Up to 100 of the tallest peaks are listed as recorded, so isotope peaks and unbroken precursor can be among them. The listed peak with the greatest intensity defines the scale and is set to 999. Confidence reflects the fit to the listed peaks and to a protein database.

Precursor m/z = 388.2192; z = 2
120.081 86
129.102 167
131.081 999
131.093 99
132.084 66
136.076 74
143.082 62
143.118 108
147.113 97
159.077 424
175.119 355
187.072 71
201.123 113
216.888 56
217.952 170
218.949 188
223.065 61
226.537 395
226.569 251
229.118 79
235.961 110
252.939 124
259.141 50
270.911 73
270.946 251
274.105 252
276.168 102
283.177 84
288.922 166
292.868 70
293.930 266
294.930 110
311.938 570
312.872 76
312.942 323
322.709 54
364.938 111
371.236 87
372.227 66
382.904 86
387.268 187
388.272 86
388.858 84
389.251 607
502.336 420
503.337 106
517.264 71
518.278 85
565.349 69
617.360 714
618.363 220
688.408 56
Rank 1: SADILTR - confident, 98%
Mods: none
Formula: C32H58N10O12
Monoisotopic mass: 774.4236 Da
Precursor mass error: +0.4 ppm
Cleavages seen: 5 of 6
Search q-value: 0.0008
Residues the ladder does not order: none
Peak labels: 175.119 y1; 276.168 y2; 502.336 y4; 617.360 y5; 688.408 y6; 159.077 b2; 274.105 b3; 259.141 y2-NH3; 371.236 y3-H2O; 372.227 y3-NH3; 131.081 a2; 187.072 internal AD; 201.123 internal DI-CO; 229.118 internal DI; 132.084 a2 isotope; 503.337 y4 isotope; 618.363 y5 isotope

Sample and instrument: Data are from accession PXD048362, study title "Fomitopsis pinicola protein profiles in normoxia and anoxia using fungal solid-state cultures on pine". organism=Fomitopsis pinicola. The sample was digested using trypsin. The mass spectrometer was Orbitrap Exploris 480.